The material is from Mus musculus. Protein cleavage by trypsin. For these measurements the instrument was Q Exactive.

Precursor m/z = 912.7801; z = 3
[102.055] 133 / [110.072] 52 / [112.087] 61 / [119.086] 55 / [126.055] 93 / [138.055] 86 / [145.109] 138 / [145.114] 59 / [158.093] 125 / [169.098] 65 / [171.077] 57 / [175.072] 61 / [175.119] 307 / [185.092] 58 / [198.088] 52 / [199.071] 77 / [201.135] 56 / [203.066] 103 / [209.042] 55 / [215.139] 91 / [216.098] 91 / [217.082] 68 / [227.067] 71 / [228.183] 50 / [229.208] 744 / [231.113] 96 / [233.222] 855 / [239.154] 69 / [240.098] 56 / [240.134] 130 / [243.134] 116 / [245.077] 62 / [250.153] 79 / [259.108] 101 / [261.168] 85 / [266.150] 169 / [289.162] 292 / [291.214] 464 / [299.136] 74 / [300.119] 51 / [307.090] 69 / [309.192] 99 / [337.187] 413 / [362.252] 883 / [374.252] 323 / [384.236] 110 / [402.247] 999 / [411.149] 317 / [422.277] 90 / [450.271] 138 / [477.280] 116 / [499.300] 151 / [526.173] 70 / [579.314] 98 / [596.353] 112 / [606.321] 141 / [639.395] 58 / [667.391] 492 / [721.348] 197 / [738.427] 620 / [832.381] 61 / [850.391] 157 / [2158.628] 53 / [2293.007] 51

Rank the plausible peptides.
1) [iTRAQ4plex]-GSLPPAALESSDSTNTTIEDEDAK[iTRAQ4plex] | very strong, 99%

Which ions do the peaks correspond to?
102.055 -> immonium E; 145.109 -> tag ion; 169.098 -> int PA; 175.072 -> int SS; 198.088 -> int TN-H2O; 199.071 -> int ES-H2O; 203.066 -> int SD; 215.139 -> int TI; 216.098 -> int TN; 217.082 -> int ES; 227.067 -> int ED-H2O; 240.134 -> int PAA; 243.134 -> int LE; 245.077 -> int ED; 261.168 -> a2; 266.150 -> int PPA; 289.162 -> b2; 291.214 -> y1; 337.187 -> int PPAA; 362.252 -> y2; 374.252 -> a3; 384.236 -> b3-H2O; 402.247 -> b3; 450.271 -> int PPAAL; 477.280 -> y3; 499.300 -> b4; 579.314 -> int PPAALE; 596.353 -> b5; 606.321 -> y4; 639.395 -> a6; 667.391 -> b6; 721.348 -> y5; 738.427 -> b7; 832.381 -> y6-H2O; 850.391 -> y6

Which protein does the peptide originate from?
calcium/calmodulin-dependent protein kinase (Camk2b, Q5SVI1), residues 346 to 369.

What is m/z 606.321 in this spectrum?
The peak at m/z 606.321 belongs to y4, i.e. the last 4 residues (EDAK), charge 1+.

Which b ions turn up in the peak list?
b2, b3, b4, b5, b6 and b7.